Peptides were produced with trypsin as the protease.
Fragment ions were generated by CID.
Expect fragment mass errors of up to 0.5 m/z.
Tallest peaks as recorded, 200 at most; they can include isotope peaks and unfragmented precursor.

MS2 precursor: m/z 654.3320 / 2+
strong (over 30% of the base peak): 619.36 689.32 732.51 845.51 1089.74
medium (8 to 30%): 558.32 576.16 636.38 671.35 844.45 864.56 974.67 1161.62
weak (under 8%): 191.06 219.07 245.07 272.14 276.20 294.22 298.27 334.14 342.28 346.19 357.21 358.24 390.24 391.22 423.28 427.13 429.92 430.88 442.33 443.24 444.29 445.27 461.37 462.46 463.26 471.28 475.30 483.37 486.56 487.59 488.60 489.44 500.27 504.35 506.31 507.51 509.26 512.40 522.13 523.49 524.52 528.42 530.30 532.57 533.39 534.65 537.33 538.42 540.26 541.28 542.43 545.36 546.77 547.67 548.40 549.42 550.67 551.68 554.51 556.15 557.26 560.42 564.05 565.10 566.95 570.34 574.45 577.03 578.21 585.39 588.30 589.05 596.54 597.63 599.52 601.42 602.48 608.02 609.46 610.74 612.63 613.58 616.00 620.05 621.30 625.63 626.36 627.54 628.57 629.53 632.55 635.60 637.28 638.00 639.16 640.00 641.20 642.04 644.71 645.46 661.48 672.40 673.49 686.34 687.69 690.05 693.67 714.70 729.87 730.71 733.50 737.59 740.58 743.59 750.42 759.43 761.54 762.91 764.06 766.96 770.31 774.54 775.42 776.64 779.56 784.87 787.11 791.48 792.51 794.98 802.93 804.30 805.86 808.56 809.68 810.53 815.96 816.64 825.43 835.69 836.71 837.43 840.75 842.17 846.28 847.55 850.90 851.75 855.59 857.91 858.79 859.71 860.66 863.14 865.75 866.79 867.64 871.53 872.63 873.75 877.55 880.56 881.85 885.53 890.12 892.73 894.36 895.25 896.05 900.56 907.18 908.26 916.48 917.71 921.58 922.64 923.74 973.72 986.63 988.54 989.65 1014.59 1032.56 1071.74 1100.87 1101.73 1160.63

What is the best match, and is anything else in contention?
SMDELLPVFEK
Certainty: 99%

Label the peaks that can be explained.
423.28  y3
619.36  y5
732.51  y6
845.51  y7
974.67  y8
1089.74  y9
545.36  y9^2
219.07  b2
334.14  b3
463.26  b4
576.16  b5
689.32  b6
885.53  b8
1032.56  b9
1161.62  b10
504.35  y4-H2O
601.42  y5-H2O
445.27  b4-H2O
558.32  b5-H2O
671.35  b6-H2O
1014.59  b9-H2O
577.03  b5 isotope
602.48  y5-H2O isotope
672.40  b6-H2O isotope
733.50  y6 isotope

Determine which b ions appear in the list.
b2, b3, b4, b5, b6, b8, b9 and b10.

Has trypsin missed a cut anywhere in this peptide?
No missed cleavages.

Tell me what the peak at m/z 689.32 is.
The ion b6 gives the peak at m/z 689.32; it corresponds to the first 6 residues (SMDELL), charge 1+.